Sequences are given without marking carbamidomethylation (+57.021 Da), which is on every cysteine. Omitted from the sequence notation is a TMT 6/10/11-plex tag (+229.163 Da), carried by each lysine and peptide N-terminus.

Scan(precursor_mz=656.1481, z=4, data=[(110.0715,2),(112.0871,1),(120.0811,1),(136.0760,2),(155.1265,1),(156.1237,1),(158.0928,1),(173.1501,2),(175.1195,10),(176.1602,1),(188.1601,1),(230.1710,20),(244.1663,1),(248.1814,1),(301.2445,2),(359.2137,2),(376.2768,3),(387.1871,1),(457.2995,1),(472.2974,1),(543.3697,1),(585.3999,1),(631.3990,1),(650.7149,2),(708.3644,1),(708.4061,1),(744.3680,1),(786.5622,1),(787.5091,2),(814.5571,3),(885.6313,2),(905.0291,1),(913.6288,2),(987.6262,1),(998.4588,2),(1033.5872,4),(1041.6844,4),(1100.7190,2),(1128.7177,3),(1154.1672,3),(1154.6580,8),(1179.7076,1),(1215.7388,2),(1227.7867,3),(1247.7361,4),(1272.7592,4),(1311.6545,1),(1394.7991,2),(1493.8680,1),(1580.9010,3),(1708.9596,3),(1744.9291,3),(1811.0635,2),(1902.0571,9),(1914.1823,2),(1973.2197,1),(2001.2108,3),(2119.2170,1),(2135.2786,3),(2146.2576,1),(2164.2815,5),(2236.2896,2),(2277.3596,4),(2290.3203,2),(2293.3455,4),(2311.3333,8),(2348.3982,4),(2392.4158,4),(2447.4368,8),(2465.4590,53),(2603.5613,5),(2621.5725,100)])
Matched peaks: immonium R-NH3 (112.09), immonium Y (136.08), y1-NH3 (158.09), y1 (175.12), tag ion (230.17), a1 (301.24), b2 (457.30), y6 (708.41), a3 (786.56), b3 (814.56), a4 (885.63), b4 (913.63), b5 (1041.68), a6 (1100.72), b6 (1128.72), y8 (1179.71), b7 (1227.79), y10 (1394.80), y11 (1493.87), y12 (1580.90), y13 (1708.96), b11 (1914.18), a12 (1973.22), b12 (2001.21), b13-H2O (2146.26), b13 (2164.28), b14 (2277.36), y16 (2293.35), b15 (2348.40), p (2621.57)
Possible sequences:
1. VQKVQSVSQNKSYLAVR (prob. 99%)
Modified residues: only the fixed ones | Molecular formula: C108[13C]12H204N29[15N]3O32 | Calculated monoisotopic mass: 2620.5633 Da | Mass error: -0.0 ppm | Matched intensity: 55% | Bonds covered: 14 of 16 | Precursor neutral mass: 2620.563 Da | Order not shown by the fragments: S8-Q9, N10-K11

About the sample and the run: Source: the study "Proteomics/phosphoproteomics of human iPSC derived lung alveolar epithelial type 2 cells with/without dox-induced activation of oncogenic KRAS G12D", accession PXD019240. Organism(s): Homo sapiens. Conditions of this sample: strain: iPSC line with NKX2-1 GFP and SFTPC tdTomato reporters; material: iPSC-derived alveolar epithelial type 2 cells; genotype: doxycycline-inducible KRAS G12D in AAVS1; extract: whole proteome; tmt mix: doxycycline vs vehicle. Protease for the digest: trypsin. Spectra from Q Exactive HF-X. Fragment m/z values are singly charged equivalents where a charge could be assigned, and as recorded otherwise.